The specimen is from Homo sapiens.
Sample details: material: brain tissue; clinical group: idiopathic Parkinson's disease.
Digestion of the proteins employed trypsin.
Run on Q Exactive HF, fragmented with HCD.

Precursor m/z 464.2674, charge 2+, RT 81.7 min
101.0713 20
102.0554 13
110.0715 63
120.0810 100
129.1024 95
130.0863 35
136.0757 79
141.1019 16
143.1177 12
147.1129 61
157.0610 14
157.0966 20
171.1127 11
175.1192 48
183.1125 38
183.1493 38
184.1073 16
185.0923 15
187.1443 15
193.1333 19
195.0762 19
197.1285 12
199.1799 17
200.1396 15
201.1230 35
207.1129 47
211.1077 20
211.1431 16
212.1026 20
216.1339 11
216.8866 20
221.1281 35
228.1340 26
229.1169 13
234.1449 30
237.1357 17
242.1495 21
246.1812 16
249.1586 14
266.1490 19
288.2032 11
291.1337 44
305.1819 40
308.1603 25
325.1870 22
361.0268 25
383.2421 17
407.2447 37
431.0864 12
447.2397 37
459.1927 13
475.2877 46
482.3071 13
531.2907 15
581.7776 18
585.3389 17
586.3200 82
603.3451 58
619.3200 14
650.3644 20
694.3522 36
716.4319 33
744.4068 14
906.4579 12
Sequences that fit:
* NPIQGLASK	almost certain, 99%
Formula: C40H70N12O13
Theoretical neutral mass: 926.5185 Da
Precursor error: +1.8 ppm
Intensity explained: 40%
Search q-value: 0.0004
From protein: Cytochrome c oxidase subunit 4 isoform 1, mitochondrial (COX4I1, P13073)
Residues: 151-159
Specificity: one end was not made by the enzyme
Fragment assignments:
  129.1024 y1-H2O
  586.3200 y6-NH3
  147.1129 y1
  603.3451 y6
  475.2877 y5
  305.1819 y3
  407.2447 y8(2+)
  130.0863 y1-NH3
  201.1230 y4-NH3(2+)
  716.4319 y7
  234.1449 y2
  308.1603 b3-NH3
  325.1870 b3
  242.1495 GLA internal
  101.0713 immonium Q
  212.1026 b2
  195.0762 b2-NH3
  585.3389 y6-H2O
  184.1073 a2
  216.1339 y2-H2O